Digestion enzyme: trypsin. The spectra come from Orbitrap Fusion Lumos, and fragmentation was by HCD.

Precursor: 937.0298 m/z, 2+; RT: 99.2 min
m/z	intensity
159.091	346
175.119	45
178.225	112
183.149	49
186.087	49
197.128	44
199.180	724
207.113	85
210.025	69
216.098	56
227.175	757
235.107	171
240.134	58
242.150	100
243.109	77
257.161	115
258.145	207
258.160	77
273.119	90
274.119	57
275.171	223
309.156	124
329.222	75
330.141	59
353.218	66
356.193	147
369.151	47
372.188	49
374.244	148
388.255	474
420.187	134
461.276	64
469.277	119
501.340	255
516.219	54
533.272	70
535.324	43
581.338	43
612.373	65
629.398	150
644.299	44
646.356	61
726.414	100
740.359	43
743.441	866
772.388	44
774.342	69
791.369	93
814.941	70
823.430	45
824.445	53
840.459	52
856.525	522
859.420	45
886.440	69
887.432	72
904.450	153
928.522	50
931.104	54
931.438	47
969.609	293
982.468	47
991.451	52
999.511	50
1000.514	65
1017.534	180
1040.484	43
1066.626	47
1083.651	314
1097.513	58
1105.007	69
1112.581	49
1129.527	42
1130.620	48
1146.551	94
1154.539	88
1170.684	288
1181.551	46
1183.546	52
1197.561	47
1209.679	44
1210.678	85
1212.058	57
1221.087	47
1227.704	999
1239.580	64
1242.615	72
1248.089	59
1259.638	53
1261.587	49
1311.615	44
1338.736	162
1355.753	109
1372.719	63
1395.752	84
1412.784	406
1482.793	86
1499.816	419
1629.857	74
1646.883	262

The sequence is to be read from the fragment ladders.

For precursor m/z 937.0298 and charge 2+: neutral mass 1872.045 Da.

We read the y series from the C-terminus, starting from water plus a proton (19.018):
y2 275.171: +256.153 = a gap (could be K + Q, in either order)
y3 388.255: +113.084 = L/I
y4 501.340: +113.085 = L/I
y5 629.398: +128.058 = Q
y6 743.441: +114.043 = N
y7 856.525: +113.084 = L/I
y8 969.609: +113.084 = L/I
y9 1083.651: +114.042 = N
y10 1170.684: +87.033 = S
y11 1227.704: +57.020 = G
y12 1355.753: +128.049 = Q
y13 1412.784: +57.031 = G
y14 1499.816: +87.032 = S
y15 1646.883: +147.067 = F
Subtracting the last y ion from MH+: 226.17 = perhaps L/I + L/I

Reading from the N-terminal end, the b series starts at a proton (1.007):
b2 227.175: +226.168 = perhaps L/I + L/I
b3 374.244: +147.069 = F
b4 461.276: +87.032 = S
b6 646.356: +185.080 = a gap (could be A + N, or G + Q, in either order)
b 904.450: +258.094 = perhaps E + E
b 1017.534: +113.084 = L/I
b 1130.620: +113.086 = L/I
b 1372.719: +242.099 = a gap (could be N + Q, in either order)

Result: (226.168 Da)FSGQGSNLLNQLL(256.153 Da), incomplete where a mass is shown. I and L are not distinguished.

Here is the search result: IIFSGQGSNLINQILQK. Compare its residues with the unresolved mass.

Gap 226.168 -> II (226.168)
Gap 256.153 -> QK (256.154)
Its calculated mass is 1872.047 Da, and the precursor gives 1872.045.

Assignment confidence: 99%
Peak assignments: internal GQ at 186.09 | a2+ at 199.18 | internal FS-CO at 207.11 | b2+ at 227.18 | internal FS at 235.11 | internal QI at 242.15 | internal NQ at 243.11 | y2-H2O+ at 257.16 | y2-NH3+ at 258.15 | internal SGQ at 273.12 | y2+ at 275.17 | internal SGQG at 330.14 | internal INQ at 356.19 | internal GSNL at 372.19 | b3+ at 374.24 | y3+ at 388.26 | internal FSGQ at 420.19 | b4+ at 461.28 | internal LINQ at 469.28 | y4+ at 501.34 | y5-NH3+ at 612.37 | y5+ at 629.40 | b6+ at 646.36 | y6-NH3+ at 726.41 | y6+ at 743.44 | y15-H2O++ at 814.94 | y7+ at 856.53 | b9-H2O+ at 886.44 | b9-NH3+ at 887.43 | b9+ at 904.45 | precursor-NH3++ at 928.52 | y8+ at 969.61 | b10-NH3+ at 1000.51 | b10+ at 1017.53 | y9-NH3+ at 1066.63 | y9+ at 1083.65 | b11+ at 1130.62 | y10+ at 1170.68 | y11-NH3+ at 1210.68 | y11+ at 1227.70 | y12-NH3+ at 1338.74 | y12+ at 1355.75 | b13+ at 1372.72 | y13-NH3+ at 1395.75 | y13+ at 1412.78 | y14-NH3+ at 1482.79 | y14+ at 1499.82 | y15-NH3+ at 1629.86 | y15+ at 1646.88